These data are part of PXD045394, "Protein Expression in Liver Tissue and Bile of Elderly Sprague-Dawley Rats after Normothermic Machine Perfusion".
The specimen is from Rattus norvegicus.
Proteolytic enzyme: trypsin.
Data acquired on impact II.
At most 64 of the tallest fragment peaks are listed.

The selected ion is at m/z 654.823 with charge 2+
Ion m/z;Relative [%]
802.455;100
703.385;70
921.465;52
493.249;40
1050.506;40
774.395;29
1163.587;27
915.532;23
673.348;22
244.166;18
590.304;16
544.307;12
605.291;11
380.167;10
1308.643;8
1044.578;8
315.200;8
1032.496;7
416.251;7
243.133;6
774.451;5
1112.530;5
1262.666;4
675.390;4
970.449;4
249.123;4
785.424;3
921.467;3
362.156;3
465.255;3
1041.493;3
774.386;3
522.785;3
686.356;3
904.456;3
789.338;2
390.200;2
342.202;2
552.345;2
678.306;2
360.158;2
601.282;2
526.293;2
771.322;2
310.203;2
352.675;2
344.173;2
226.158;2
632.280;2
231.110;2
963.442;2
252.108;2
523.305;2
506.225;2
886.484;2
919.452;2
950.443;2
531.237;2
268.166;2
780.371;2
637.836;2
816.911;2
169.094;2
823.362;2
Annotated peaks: 268.166 is b(3) | 605.291 is y(11)²⁺ | 970.449 is y(8) | 1041.493 is y(9) | 1112.530 is y(10) | 1308.643 is p
Best match: VPAAFDMMLTGR
Probability correct: 40%
Precursor neutral mass: 1307.631 Da